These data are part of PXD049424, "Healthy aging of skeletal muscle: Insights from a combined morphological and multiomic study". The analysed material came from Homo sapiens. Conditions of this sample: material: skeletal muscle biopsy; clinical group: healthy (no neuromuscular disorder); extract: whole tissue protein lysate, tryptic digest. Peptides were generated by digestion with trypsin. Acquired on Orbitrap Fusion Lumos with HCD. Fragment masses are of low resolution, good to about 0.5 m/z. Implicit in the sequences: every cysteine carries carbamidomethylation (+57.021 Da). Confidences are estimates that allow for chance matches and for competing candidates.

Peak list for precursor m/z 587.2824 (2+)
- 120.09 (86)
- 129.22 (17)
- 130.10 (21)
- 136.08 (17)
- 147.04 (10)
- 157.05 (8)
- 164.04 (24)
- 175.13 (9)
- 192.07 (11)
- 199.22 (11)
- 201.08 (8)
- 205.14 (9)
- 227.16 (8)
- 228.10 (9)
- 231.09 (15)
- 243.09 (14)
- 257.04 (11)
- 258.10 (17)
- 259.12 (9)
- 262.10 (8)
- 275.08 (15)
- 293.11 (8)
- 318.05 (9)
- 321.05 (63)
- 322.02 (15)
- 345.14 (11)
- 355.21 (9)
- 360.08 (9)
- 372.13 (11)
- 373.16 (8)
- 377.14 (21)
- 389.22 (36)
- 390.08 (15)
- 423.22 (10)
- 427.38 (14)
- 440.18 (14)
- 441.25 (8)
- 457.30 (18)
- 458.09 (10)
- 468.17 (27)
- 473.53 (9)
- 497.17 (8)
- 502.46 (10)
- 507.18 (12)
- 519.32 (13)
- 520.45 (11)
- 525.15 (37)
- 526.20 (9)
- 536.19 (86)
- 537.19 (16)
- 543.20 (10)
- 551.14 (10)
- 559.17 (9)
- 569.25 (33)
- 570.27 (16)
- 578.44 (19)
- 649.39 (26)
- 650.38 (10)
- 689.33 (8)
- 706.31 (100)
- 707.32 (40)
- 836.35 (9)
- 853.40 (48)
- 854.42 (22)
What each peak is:
m/z 120.09: immonium F
m/z 136.08: immonium Y
m/z 147.04: y1
m/z 164.04: a1
m/z 192.07: b1
m/z 258.10: y2-NH3
m/z 275.08: y2
m/z 293.11: a2
m/z 321.05: b2
m/z 372.13: y3-NH3
m/z 389.22: y3
m/z 427.38: y7(2+)
m/z 440.18: a3
m/z 468.17: b3
m/z 507.18: b4-H2O
m/z 525.15: b4
m/z 526.20: b4 iso1
m/z 536.19: y4
m/z 537.19: y4 iso1
m/z 578.44: parent-H2O(2+)
m/z 649.39: y5
m/z 650.38: y5 iso1
m/z 689.33: y6-NH3
m/z 706.31: y6
m/z 707.32: y6 iso1
m/z 836.35: y7-NH3
m/z 853.40: y7
m/z 854.42: y7 iso1
Call: (fo)-YEFGIFNQK (prob. 90%)
PTMs: formylation on the N-terminus
Theoretical neutral mass: 1172.5502 Da
Error: +0.0 ppm
Bonds covered: 8 of 8
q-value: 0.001
Measured neutral mass: 1172.550 Da
Residues the ladder does not order: none